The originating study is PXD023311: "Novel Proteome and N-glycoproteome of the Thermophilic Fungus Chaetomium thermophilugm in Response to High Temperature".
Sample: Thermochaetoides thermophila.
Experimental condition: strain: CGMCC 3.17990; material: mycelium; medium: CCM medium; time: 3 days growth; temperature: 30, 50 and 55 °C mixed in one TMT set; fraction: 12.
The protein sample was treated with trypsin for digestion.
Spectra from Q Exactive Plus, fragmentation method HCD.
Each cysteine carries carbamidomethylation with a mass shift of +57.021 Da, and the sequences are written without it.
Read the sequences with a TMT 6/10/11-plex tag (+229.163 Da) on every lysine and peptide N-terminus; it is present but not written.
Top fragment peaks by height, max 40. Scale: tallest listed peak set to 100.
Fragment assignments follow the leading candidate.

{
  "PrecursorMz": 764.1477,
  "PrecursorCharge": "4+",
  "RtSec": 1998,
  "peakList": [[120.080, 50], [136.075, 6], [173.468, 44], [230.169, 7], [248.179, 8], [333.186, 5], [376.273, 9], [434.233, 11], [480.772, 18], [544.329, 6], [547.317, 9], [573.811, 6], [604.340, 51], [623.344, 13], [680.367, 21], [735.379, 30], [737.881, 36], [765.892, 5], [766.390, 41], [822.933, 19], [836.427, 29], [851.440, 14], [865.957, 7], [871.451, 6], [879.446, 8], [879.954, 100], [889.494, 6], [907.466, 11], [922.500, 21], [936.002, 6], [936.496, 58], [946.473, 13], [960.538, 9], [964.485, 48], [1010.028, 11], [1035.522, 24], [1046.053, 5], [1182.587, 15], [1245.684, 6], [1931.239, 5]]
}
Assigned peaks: 333.19 -> y3; 434.23 -> y4; 547.32 -> y5; 604.34 -> y6; 735.38 -> y7; 836.43 -> y8; 907.47 -> y9; 964.49 -> y10; 1035.52 -> y11; 1182.59 -> y12; 960.54 -> b4; 480.77 -> b4++; 573.81 -> b5++; 1245.68 -> b6; 623.34 -> b6++; 680.37 -> b7++; 737.88 -> b8++; 766.39 -> b9++; 822.93 -> b10++; 851.44 -> b11++; 879.95 -> b12++; 936.50 -> b13++; 1010.03 -> b14++; 946.47 -> y10-H2O; 120.08 -> imm(F); 230.17 -> cleaved tag
Peptide: EKEDWVNN[+0.9840]GIGGLFAGATMGLTTGR
Assignment confidence: 95%
Not ruled out: none
Calculated mass: 3052.5694 Da; Intensity explained: 82%; Neutral mass: 3052.562 Da; Order taken from the database: E1-D4, T23-R25